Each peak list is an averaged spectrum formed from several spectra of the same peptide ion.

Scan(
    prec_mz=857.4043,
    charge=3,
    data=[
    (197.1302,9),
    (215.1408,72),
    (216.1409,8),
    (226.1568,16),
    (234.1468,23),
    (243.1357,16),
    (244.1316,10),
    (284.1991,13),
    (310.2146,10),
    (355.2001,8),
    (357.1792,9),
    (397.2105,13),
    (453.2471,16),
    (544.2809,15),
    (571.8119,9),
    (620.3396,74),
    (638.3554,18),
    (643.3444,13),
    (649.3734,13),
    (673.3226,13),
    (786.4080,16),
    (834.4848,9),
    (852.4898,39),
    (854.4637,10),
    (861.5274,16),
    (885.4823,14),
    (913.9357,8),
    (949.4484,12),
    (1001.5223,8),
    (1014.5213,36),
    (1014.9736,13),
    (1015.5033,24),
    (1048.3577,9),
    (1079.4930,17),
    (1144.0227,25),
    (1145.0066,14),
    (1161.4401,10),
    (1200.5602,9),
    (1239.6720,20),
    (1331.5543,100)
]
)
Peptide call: GLIEEMASAYEDPKEVIEFYSK + a sodium ion in place of a proton (+21.982 Da) (site open) - 0.99
From protein: Trigger factor (tig, P0A850)
Residues: 369-390
Organism: Escherichia coli
Ion assignments:
- 234.15: y2
- 397.21: y3
- 544.28: y4
- 786.41: y6
- 885.48: y7
- 1014.52: y8
- 571.81: y9++
- 1239.67: y10
- 620.34: y10++
- 913.94: y15++
- 1014.97: y17++
- 1079.49: y18++
- 1144.02: y19++
- 1200.56: y20++
- 284.20: b3
- 673.32: b6
- 1331.55: b12
- 949.45: b17++
- 215.14: int(IE-CO)
- 226.16: int(PK)
- 243.14: int(IE)
- 355.20: int(PKE)
- 216.14: int(IE-CO) isotope

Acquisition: This one is from Escherichia coli. Fragmentation mode: HCD.